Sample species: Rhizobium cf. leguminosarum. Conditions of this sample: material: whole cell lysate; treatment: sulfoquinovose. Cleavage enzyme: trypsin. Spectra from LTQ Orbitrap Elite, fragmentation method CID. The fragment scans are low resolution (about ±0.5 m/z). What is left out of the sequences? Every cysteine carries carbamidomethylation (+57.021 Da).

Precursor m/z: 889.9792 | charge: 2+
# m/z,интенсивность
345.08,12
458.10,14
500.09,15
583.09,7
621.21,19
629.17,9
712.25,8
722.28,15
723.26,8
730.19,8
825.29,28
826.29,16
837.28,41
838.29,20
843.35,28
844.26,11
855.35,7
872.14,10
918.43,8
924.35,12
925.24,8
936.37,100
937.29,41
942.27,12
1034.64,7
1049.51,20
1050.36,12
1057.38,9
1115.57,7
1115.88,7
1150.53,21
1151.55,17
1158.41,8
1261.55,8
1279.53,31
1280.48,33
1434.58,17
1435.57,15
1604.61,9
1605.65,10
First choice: VTDAIETIVDTYLGLR
ID confidence: 0.99
Mods: none
Chemical formula: C79H131N19O27
Monoisotopic mass: 1777.9462 Da
Precursor error: -1.3 ppm
Backbone bonds with an ion: 10 of 15
Order not fixed by the main ion series: V1-I5, G14-L15
Annotated peaks: 345.08 y3+; 458.10 y4+; 621.21 y5+; 722.28 y6+; 837.28 y7+; 936.37 y8+; 1049.51 y9+; 1150.53 y10+; 1279.53 y11+; 500.09 b5+; 629.17 b6+; 730.19 b7+; 843.35 b8+; 942.27 b9+; 1057.38 b10+; 1158.41 b11+; 1434.58 b13+; 1604.61 b15+; 918.43 y8-H2O+; 1261.55 y11-H2O+; 712.25 b7-H2O+; 825.29 b8-H2O+; 924.35 b9-H2O+; 723.26 y6+ 13C; 826.29 b8-H2O+ 13C; 838.29 y7+ 13C; 844.26 b8+ 13C; 925.24 b9-H2O+ 13C; 937.29 y8+ 13C; 1050.36 y9+ 13C; 1151.55 y10+ 13C; 1435.57 b13+ 13C; 1605.65 b15+ 13C